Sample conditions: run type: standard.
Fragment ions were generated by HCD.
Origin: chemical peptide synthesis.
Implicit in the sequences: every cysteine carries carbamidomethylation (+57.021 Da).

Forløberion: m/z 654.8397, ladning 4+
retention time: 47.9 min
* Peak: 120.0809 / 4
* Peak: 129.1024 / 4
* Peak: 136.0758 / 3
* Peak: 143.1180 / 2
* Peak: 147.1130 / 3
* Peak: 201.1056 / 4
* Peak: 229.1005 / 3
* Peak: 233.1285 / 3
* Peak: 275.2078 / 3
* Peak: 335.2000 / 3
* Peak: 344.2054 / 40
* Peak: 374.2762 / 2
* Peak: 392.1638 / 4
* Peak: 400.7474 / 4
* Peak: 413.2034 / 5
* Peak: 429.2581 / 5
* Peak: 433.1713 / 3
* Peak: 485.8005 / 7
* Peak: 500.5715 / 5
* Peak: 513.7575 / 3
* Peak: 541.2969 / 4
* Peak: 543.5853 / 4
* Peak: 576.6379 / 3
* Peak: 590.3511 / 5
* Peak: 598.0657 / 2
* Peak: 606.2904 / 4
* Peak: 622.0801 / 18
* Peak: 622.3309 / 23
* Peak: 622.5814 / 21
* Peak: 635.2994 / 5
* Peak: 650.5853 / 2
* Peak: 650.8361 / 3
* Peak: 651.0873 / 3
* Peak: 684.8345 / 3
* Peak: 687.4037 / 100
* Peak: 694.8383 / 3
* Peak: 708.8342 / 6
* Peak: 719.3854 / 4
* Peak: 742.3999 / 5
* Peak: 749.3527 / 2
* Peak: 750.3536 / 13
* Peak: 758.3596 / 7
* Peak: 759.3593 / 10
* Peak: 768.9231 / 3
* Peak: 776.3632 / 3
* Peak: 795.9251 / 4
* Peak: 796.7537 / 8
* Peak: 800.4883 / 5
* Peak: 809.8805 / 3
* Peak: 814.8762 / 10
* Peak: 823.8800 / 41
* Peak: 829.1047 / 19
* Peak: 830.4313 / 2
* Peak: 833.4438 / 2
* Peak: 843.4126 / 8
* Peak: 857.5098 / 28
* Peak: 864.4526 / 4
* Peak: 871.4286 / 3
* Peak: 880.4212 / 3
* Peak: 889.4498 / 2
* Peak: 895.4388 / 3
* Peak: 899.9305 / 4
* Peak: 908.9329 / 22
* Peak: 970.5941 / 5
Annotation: [(120.0809, "immonium F"), (129.1024, "y(1)-H2O"), (136.0758, "immonium Y"), (147.1130, "y(1)"), (201.1056, "a(2)"), (229.1005, "b(2)"), (275.2078, "y(2)"), (335.2000, "y(6)-H2O²⁺"), (344.2054, "y(6)²⁺"), (374.2762, "y(3)"), (392.1638, "b(3)"), (400.7474, "y(7)²⁺"), (413.2034, "internal PSEV"), (429.2581, "y(8)²⁺"), (433.1713, "internal PYGD"), (485.8005, "y(9)²⁺"), (513.7575, "b(9)²⁺"), (541.2969, "internal PSEVK"), (576.6379, "y(16)³⁺"), (590.3511, "y(5)"), (622.0801, "y(23)⁴⁺"), (622.3309, "y(23)⁴⁺ isotope"), (622.5814, "y(23)⁴⁺ 2nd isotope"), (635.2994, "b(12)²⁺"), (650.5853, "precursor-NH3⁴⁺"), (650.8361, "precursor-NH3⁴⁺ isotope"), (651.0873, "precursor-NH3⁴⁺ 2nd isotope"), (687.4037, "y(6)"), (708.8342, "b(13)²⁺"), (742.3999, "y(21)³⁺"), (750.3536, "b(14)-H2O²⁺"), (758.3596, "b(7)-H2O"), (759.3593, "b(14)²⁺"), (776.3632, "b(7)"), (795.9251, "y(15)²⁺"), (796.7537, "y(22)³⁺"), (800.4883, "y(7)"), (814.8762, "b(15)-H2O²⁺"), (823.8800, "b(15)²⁺"), (829.1047, "y(23)³⁺"), (857.5098, "y(8)"), (864.4526, "y(16)²⁺"), (880.4212, "b(16)²⁺"), (889.4498, "b(8)"), (899.9305, "b(17)-H2O²⁺"), (908.9329, "b(17)²⁺"), (970.5941, "y(9)")]
Putative IDs: {"MPYGDVLIHAGDFTELGLPSEVKK": "99%"}
Mods: none
Monoisotopic mass: 2615.3305 Da
Precursor mass error: -0.3 ppm
Explained intensity: 89%
Precursor neutral mass: 2615.330 Da
Stretches of unproven order: G4-L7, A10-D12, S20-E21